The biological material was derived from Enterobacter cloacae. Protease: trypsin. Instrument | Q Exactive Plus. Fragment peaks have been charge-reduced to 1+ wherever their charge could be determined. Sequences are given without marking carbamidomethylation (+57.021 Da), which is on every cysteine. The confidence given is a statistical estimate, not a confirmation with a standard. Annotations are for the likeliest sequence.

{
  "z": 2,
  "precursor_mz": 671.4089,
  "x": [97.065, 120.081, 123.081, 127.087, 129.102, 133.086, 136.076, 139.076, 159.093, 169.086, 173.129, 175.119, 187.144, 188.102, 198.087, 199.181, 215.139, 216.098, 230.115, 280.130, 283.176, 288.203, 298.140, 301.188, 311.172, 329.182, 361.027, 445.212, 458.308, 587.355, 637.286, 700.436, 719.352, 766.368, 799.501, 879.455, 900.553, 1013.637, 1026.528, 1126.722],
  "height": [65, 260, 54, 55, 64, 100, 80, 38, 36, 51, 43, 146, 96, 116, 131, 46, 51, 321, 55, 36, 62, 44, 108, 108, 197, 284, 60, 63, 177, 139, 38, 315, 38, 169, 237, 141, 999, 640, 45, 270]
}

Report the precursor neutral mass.
1340.803 Da, obtained as 2 × (m/z − 1.00728).

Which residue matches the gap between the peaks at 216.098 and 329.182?
The observed gap, 113.084, agrees with the residue mass of leucine or isoleucine (L/I), 113.084.

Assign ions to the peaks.
175.119 -> y1; 187.144 -> internal TL-CO; 188.102 -> a2; 198.087 -> b2-H2O; 215.139 -> internal TL; 216.098 -> b2; 288.203 -> y2; 301.188 -> a3; 311.172 -> b3-H2O; 329.182 -> b3; 458.308 -> y4; 587.355 -> y5; 700.436 -> y6; 799.501 -> y7; 900.553 -> y8; 1013.637 -> y9; 1126.722 -> y10

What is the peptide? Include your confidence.
  NTLITVLEGLLR	confident

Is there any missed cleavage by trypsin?
No missed sites.